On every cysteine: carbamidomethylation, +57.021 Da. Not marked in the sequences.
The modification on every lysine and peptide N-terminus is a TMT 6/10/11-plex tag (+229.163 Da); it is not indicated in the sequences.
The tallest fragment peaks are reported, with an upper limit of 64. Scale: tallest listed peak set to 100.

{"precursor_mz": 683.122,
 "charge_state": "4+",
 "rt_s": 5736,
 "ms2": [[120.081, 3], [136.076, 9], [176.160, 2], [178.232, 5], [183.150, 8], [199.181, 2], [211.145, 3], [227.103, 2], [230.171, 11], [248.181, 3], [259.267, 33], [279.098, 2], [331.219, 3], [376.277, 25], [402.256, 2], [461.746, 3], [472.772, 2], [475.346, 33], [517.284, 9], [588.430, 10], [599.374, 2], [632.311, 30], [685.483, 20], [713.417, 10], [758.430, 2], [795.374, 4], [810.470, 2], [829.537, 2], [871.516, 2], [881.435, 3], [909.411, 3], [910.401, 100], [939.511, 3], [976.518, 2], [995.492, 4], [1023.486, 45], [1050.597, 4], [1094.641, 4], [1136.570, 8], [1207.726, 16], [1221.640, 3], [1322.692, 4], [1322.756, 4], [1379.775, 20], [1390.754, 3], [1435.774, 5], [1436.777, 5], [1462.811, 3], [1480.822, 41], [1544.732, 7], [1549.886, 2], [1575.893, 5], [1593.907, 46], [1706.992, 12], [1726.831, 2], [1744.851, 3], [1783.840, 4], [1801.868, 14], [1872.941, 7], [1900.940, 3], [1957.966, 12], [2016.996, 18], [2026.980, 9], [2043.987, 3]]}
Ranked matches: {"TADDYDLILTGDLSGVGSPIVK, carrying a sodium ion in place of a proton (+21.982 Da) at an undetermined site": "fairly confident, 90%"}
Source protein: Stage V sporulation protein AD (spoVAD, P40869)
Taxon: Bacillus subtilis
Annotated peaks: 910.401 = b6, 1593.907 = y14, 1023.486 = b7, 1480.822 = y13, 475.346 = y2, 632.311 = b4, 376.277 = y1, 685.483 = y4, 1379.775 = y12, 1801.868 = b15, 1706.992 = y15, 1957.966 = b17, 230.171 = intact tag, 588.430 = y3, 517.284 = b3, 2026.980 = b18-H2O, 136.076 = imm(Y), 183.150 = internal PI-CO, 1136.570 = b8, 1872.941 = a16, 1544.732 = b12, 1575.893 = y14-H2O, 795.374 = b5, 995.492 = a7, 1322.756 = y11, 1462.811 = y13-H2O, 1900.940 = b16, 211.145 = internal PI, 1744.851 = b14, 331.219 = b1, 829.537 = y6, 279.098 = internal DY, 402.256 = b2, 1726.831 = b14-H2O

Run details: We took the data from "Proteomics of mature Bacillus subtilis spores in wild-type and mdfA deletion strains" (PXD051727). The specimen is from Bacillus subtilis PY79. Sample conditions: strain: PY79; material: mature spores; extract: high pH reversed-phase peptide fraction; fraction: 4. The proteins had been digested by trypsin. Data acquired on Orbitrap Fusion.